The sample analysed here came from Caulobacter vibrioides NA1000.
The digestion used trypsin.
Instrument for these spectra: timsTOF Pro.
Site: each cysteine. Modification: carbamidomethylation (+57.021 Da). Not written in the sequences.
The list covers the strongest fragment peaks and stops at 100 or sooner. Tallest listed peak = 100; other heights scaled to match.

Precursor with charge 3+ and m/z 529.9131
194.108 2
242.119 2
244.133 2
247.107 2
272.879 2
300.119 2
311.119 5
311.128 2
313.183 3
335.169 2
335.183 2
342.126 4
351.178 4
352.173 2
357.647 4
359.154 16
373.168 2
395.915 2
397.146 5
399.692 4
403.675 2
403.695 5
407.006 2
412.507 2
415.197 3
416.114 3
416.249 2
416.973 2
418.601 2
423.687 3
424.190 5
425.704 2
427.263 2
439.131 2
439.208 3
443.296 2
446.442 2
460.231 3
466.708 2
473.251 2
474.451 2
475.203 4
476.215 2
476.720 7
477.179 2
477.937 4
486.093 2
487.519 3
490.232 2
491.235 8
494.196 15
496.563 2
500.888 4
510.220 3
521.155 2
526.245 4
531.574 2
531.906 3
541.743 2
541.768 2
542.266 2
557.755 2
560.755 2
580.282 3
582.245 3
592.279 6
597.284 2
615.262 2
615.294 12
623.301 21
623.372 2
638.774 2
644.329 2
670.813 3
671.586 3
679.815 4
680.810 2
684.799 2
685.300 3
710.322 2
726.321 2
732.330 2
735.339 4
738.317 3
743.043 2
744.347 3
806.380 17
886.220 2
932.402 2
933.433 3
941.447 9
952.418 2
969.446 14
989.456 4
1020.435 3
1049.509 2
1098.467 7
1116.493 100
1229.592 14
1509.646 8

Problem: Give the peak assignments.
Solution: 300.119 = internal DPS; 311.128 = y2; 313.183 = internal PSK; 342.126 = b3-NH3; 359.154 = b3; 397.146 = internal SGHD; 425.704 = b8^2+; 466.708 = y8^2+; 494.196 = internal PSGHD; 510.220 = y9^2+; 526.245 = y4; 615.294 = y11^2+; 623.301 = y5; 670.813 = y12-H2O^2+; 679.815 = y12^2+; 735.339 = y13-NH3^2+; 738.317 = y6; 932.402 = y8; 1098.467 = y10-H2O; 1116.493 = y10; 1229.592 = y11

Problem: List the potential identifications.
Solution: TQEIPSGHDPSKYE
P(correct): 0.99
Alternatives: none